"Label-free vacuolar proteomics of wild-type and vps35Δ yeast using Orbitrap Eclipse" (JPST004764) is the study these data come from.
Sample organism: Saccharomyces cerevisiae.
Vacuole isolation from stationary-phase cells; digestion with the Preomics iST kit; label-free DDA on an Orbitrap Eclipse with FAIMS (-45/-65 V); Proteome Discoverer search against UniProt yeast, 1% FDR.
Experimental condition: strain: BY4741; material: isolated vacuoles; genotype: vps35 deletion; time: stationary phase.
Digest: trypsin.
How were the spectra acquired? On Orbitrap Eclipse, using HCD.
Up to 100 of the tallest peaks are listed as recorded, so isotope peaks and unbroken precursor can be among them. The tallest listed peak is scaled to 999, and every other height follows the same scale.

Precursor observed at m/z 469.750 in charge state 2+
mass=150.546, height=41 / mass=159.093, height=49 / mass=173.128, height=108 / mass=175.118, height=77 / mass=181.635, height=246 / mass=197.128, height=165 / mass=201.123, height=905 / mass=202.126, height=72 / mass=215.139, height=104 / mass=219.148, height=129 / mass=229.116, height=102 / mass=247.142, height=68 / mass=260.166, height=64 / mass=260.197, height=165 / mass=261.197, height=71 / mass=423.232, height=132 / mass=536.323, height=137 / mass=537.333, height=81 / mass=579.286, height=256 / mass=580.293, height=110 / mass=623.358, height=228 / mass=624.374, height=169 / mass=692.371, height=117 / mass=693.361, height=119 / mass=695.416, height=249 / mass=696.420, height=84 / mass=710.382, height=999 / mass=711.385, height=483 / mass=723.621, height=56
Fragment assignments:
175.118  y1+
197.128  int. IT-H2O
201.123  a2+
202.126  a2+ isotope
215.139  int. IT
229.116  b2+
423.232  y3+
536.323  y4+
623.358  y5+
692.371  y6-H2O+
693.361  y6-NH3+
710.382  y6+
711.385  y6+ isotope
Possible sequences:
* DISSITFR - secure
Intensity explained: 65%; Bond coverage: 5 of 7; Protein match: Actin-like protein ARP6 (ARP6, Q12509); Location: 51-58; Protein's organism: Saccharomyces cerevisiae; Measured neutral mass: 937.485 Da